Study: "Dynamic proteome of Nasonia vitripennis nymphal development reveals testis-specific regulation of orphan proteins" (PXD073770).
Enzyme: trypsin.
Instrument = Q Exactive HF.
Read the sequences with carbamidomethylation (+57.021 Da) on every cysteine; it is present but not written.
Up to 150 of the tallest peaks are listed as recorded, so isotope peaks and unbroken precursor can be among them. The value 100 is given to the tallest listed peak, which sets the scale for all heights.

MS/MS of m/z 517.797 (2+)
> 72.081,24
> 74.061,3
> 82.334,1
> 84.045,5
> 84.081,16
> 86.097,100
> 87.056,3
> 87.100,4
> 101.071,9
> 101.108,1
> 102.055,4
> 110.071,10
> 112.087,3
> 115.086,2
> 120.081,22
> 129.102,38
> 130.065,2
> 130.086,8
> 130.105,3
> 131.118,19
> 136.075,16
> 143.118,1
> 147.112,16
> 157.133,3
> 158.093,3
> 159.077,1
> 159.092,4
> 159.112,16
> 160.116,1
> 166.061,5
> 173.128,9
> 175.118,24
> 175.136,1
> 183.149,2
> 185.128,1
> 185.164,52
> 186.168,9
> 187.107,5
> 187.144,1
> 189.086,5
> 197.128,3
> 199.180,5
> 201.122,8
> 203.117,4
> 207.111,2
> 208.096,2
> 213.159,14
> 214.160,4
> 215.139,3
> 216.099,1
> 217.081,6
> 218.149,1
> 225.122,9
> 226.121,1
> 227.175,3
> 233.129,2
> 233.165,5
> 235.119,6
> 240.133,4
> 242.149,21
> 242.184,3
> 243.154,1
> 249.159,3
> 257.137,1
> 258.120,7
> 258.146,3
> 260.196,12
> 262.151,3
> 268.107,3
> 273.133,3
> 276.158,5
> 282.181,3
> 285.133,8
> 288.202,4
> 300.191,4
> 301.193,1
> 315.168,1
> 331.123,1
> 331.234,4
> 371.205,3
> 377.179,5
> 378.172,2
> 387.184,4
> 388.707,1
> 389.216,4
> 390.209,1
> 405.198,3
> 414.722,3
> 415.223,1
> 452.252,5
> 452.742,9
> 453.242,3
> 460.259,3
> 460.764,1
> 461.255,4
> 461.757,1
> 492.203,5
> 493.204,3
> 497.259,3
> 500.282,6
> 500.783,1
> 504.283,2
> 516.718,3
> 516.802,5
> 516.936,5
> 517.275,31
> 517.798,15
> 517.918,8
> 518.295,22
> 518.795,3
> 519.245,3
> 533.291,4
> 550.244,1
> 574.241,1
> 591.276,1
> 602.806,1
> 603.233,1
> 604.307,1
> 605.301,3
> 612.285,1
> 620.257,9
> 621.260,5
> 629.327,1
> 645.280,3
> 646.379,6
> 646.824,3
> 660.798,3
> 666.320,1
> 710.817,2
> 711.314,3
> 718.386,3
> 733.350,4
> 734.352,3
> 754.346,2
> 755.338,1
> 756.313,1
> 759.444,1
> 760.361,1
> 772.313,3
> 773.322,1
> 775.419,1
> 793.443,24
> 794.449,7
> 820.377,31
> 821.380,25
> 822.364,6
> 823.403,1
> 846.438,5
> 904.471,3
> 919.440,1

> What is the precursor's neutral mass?
First m/z − 1.00728, then × 2: 1033.579 Da.

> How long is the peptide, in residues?
8 amino acid residues.

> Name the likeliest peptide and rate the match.
LQFLKEEK
Match probability: 0.99
Could also be: none in contention

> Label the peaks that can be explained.
84.045 -> imm. E-H2O | 84.081 -> imm. K-NH3 | 86.097 -> imm. L/I | 87.100 -> imm. L/I+i | 101.071 -> imm. Q | 101.108 -> imm. K | 102.055 -> imm. E | 120.081 -> imm. F | 129.102 -> y(1)-H2O | 130.086 -> y(1)-NH3 | 130.105 -> y(1)-H2O+i | 147.112 -> y(1) | 225.122 -> b(2)-NH3 | 242.149 -> b(2) | 243.154 -> b(2)+i | 258.146 -> y(2)-H2O | 276.158 -> y(2) | 371.205 -> b(3)-H2O | 387.184 -> y(3)-H2O | 389.216 -> b(3) | 405.198 -> y(3) | 452.252 -> y(7)-H2O(2+) | 452.742 -> y(7)-NH3(2+) | 453.242 -> y(7)-NH3(2+)+i | 461.255 -> y(7)(2+) | 461.757 -> y(7)(2+)+i | 517.798 -> precursor(2+) | 518.295 -> internal FLKE | 533.291 -> y(4) | 646.379 -> y(5) | 759.444 -> b(6) | 793.443 -> y(6) | 794.449 -> y(6)+i | 904.471 -> y(7)-NH3
Probable second peptide in the scan: SENWPYCDGAHGR, 3+, precursor 516.88. Ions: 175.118 -> y(1) | 217.081 -> b(2) | 331.123 -> b(3) | 497.259 -> y(5) | 612.285 -> y(6) | 772.313 -> y(7)